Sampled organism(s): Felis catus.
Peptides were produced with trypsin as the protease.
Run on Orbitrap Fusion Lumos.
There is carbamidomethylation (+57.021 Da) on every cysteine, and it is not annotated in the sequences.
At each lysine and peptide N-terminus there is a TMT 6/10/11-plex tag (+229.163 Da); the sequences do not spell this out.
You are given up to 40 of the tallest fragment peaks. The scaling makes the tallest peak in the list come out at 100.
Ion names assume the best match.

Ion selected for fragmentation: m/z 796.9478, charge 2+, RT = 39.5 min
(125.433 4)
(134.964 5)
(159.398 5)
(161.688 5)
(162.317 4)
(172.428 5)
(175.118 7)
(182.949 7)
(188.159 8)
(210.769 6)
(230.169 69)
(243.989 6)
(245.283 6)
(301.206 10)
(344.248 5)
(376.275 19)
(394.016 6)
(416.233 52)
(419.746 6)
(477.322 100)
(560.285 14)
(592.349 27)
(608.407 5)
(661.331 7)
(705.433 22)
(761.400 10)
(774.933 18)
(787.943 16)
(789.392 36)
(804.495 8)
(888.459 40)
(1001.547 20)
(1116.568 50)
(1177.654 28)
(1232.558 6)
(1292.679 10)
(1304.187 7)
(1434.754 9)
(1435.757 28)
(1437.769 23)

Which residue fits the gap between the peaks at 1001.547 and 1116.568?
The residue matching the gap of 115.021 is aspartate (D), residue mass 115.027.

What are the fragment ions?
- y2, 477.322
- whole tag, 230.169
- b2, 416.233
- b9, 1116.568
- b7, 888.459
- b6, 789.392
- y9, 1177.654
- y3, 592.349
- y4, 705.433
- b8, 1001.547
- y1, 376.275
- p-H2O^2+, 787.943
- b4, 560.285
- a6, 761.400
- y10, 1292.679
- b1, 301.206
- y5, 804.495
- b5, 661.331

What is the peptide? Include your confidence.
ADGSTQVIDTK - confident

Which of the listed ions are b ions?
b1, b2, b4, b5, b6, b7, b8 and b9.

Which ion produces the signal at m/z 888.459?
You are looking at b7 at m/z 888.459, which corresponds to the first 7 residues (ADGSTQV), charge 1+.

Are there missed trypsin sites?
None were missed.

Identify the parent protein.
Dihydrolipoyl dehydrogenase (DLD, A0ABI7X6D9), residues 167 to 177.